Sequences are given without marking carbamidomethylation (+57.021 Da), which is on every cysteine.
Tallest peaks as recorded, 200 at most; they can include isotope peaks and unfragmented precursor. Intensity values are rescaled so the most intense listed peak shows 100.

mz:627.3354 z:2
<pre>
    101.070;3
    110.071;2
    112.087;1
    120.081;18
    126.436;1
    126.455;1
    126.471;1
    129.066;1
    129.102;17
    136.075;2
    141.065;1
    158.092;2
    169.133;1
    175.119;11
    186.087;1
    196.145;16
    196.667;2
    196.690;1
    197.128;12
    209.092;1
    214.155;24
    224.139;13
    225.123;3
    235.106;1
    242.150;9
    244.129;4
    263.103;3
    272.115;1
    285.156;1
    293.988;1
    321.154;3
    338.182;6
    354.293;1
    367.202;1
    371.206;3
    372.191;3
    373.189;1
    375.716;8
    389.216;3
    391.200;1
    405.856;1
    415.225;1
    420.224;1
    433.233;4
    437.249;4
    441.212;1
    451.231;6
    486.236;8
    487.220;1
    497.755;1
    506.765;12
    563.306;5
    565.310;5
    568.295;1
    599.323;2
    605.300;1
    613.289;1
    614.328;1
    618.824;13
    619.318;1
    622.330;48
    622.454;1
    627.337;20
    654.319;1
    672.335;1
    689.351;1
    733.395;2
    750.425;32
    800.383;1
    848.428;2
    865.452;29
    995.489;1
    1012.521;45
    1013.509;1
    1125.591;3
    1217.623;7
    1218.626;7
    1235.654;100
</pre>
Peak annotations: 175.12: y1, 338.18: y2, 437.25: y3, 565.31: y4, 622.33: y5, 750.43: y6, 375.72: y6^2, 865.45: y7, 433.23: y7^2, 1012.52: y8, 506.77: y8^2, 563.31: y9^2, 242.15: b2, 389.22: b3, 158.09: y1-17, 321.15: y2-17, 420.22: y3-17, 605.30: y5-17, 733.40: y6-17, 367.20: y6-17^2, 848.43: y7-17, 995.49: y8-17, 497.76: y8-18^2, 224.14: b2-18, 225.12: b2-17, 371.21: b3-18, 372.19: b3-17, 486.24: b4-18, 487.22: b4-17, 614.33: b5-18, 672.34: b6-17, 101.07: a1, 214.16: a2, 618.82: prec-17^2, 627.34: prec^2, 186.09: internal GQ, 235.11: internal FD-28, 244.13: internal DK, 263.10: internal FD, 285.16: internal GQV, 391.20: internal FDK, 112.09: imm(R-17), 120.08: imm(F), 136.08: imm(Y)
ID: QLFDKGQVYR
Reliability: confident, 99%
Modified residues: none | Formula: C57H88N16O16 | Theoretical neutral mass: 1252.6564 Da | Precursor error: -0.1 ppm | Intensity explained: 65% | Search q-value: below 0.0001 | Protein match: Isoleucine--tRNA ligase, cytoplasmic (SMACR_07812, A0A8S8ZH26) | Species: Sordaria macrospora | Residues the ladder does not order: none

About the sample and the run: Material from Sordaria macrospora was analysed. Recorded for this sample: strain: R19027 (wild type); genotype: wild type; genome: PRJNA391581; material: mycelium; time: 7 days; medium: BMM liquid medium; method: trypsin digestion, pH 8. The protease used was trypsin.